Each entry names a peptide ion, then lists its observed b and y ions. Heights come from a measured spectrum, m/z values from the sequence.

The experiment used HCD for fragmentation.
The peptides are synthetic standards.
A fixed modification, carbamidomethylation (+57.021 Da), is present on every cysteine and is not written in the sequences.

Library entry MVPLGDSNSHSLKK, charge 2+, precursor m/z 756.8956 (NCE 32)
147.1128	64	y1
231.1162	43	b2
475.3239	56	y4
536.7727	58	y10^2+
593.3148	165	y11^2+
641.8411	999	y12^2+
900.4897	92	y8
1015.5167	49	y9
1072.5382	292	y10
1185.6222	85	y11
1282.6750	278	y12

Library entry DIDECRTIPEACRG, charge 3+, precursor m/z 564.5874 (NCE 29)
229.1183	158	b2
344.1452	38	b3
345.1554	526	y6^2+
392.1711	16	y3
395.1634	9	b6^2+
445.6873	65	b7^2+
463.2082	128	y4
502.2293	10	b8^2+
530.2719	20	y9^2+
592.2508	105	y5
610.2872	83	y10^2+
674.8085	142	y11^2+
689.3035	840	y6
732.3219	999	y12^2+
789.3196	24	b6
802.3876	7	y7
890.3672	167	b7
903.4353	6	y8
1003.4513	136	b8

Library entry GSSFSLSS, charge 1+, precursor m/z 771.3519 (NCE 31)
193.0819	730	y2
232.0928	168	b3
306.1660	110	y3
379.1612	859	b4
393.1980	415	y4
466.1932	741	b5
540.2664	180	y5
579.2773	999	b6
627.2985	104	y6
666.3093	603	b7

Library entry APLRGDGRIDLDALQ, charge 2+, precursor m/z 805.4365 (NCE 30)
147.0764	108	y1
169.0972	13	b2
260.1605	62	y2
282.1812	6	b3
331.1976	10	y3
412.2303	35	b8^2+
438.2823	50	b4
446.2245	6	y4
468.7723	26	b9^2+
495.3038	6	b5
526.2858	514	b10^2+
559.3086	18	y5
582.8278	45	b11^2+
610.3307	300	b6
640.3413	999	b12^2+
664.8495	19	y12^2+
667.3522	78	b7
675.8599	120	b13^2+
721.3915	19	y13^2+
732.4019	238	b14^2+
769.9179	13	y14^2+
787.4196	15	y7
823.4533	8	b8
943.5208	9	y8
1000.5422	197	y9
1051.5643	20	b10
1115.5691	8	y10
1172.5906	44	y11

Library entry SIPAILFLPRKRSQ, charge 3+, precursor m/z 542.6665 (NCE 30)
147.0764	12	y1
201.1234	85	b2
298.1761	6	b3
386.2328	6	y6^2+
442.7749	12	y7^2+
516.3091	95	y8^2+
518.3045	3	y4
572.8511	185	y9^2+
629.3931	383	y10^2+
664.9117	324	y11^2+
713.4380	999	y12^2+
771.4584	3	y6

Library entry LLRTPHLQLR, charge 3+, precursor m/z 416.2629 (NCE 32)
175.1190	661	y1
227.1754	45	b2
242.6657	64	b4^2+
265.1765	20	y4^2+
288.2030	213	y2
291.1921	70	b5^2+
333.7059	82	y5^2+
359.7216	350	b6^2+
382.2323	91	y6^2+
383.2765	72	b3
416.2616	654	y3
416.2636	654	b7^2+
432.7561	23	y7^2+
480.2929	64	b8^2+
484.3242	236	b4
510.8067	193	y8^2+
529.3456	999	y4
536.8349	16	b9^2+
567.3488	463	y9^2+
581.3770	45	b5
666.4045	152	y5
718.4359	234	b6
763.4573	85	y6
831.5200	13	b7
864.5050	25	y7

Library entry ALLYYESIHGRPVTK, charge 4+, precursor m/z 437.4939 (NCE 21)
147.1128	10	y1
185.1284	243	b2
248.1605	4	y2
298.2125	44	b3
329.2057	7	y6^2+
332.1979	8	y9^3+
375.2121	4	y10^3+
397.7352	37	y7^2+
429.5666	147	y11^3+
444.2816	7	y4
454.2773	17	y8^2+
461.2758	4	b4
483.9210	375	y12^3+
497.7932	116	y9^2+
521.6157	400	y13^3+
559.3104	13	y14^3+
562.3146	302	y10^2+
643.8462	999	y11^2+
652.3433	7	b11^2+
657.4042	19	y6
725.3779	288	y12^2+
781.9199	8	y13^2+
794.4631	13	y7
994.5792	3	y9

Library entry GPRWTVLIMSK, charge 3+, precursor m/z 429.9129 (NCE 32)
147.1128	518	y1
155.0815	84	b2
234.1448	999	y2
311.1826	85	b3
365.1853	999	y3
478.2694	613	y4
497.2619	165	b4
591.3535	557	y5
598.3096	540	b5
690.4219	75	y6
697.3780	468	b6
810.4621	165	b7

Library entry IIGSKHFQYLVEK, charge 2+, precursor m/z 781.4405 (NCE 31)
147.1128	585	y1
227.1754	507	b2
276.1554	966	y2
284.1969	176	b3
371.2289	170	b4
375.2238	670	y3
456.2585	53	b8^2+
488.3079	242	y4
499.3239	161	b5
532.2822	179	y8^2+
537.7902	314	b9^2+
594.3322	375	b10^2+
596.3297	147	y9^2+
636.3828	87	b6
639.8457	192	y10^2+
643.8664	250	b11^2+
651.3712	282	y5
668.3564	999	y11^2+
708.3877	185	b12^2+
724.8984	733	y12^2+
779.4298	258	y6
783.4512	172	b7
911.5098	195	b8
926.4982	572	y7
1063.5571	900	y8
1074.5731	287	b9
1187.6571	350	b10
1191.6521	158	y9
1286.7256	407	b11
1335.7056	730	y11
1415.7682	161	b12

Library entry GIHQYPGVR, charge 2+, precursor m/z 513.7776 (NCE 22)
171.1128	12	b2
175.1190	29	y1
308.1717	199	b3
331.2088	8	y3
360.1954	3	y6^2+
426.7218	2	b8^2+
428.2616	143	y4
428.7249	999	y7^2+
436.2303	117	b4
485.2669	24	y8^2+
591.3250	175	y5
599.2936	83	b5
696.3464	3	b6
719.3835	220	y6
852.4363	15	b8
856.4424	34	y7

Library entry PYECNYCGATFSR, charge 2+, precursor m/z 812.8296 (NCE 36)
175.1190	400	y1
261.1234	716	b2
262.1510	100	y2
390.1660	478	b3
510.2671	140	y4
638.3256	542	y6
798.3563	999	y7
961.4196	752	y8
1075.4625	446	y9
1235.4932	585	y10
1364.5358	691	y11
1527.5991	196	y12

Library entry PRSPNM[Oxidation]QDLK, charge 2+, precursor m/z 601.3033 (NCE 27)
147.1128	338	y1
254.1611	125	b2
260.1969	999	y2
375.2238	49	y3
471.7085	315	b8^2+
503.2824	42	y4
528.2505	148	b9^2+
552.7770	52	y9^2+
699.3243	56	b6
861.4135	38	y7
942.4098	987	b8
948.4455	137	y8
1055.4939	250	b9

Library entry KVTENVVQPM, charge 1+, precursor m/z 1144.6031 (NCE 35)
150.0583	141	y1
228.1707	70	b2
247.1111	256	y2
329.2183	110	b3
458.2609	194	b4
572.3038	249	b5
671.3723	999	b6
770.4407	824	b7
898.4993	803	b8
995.5520	66	b9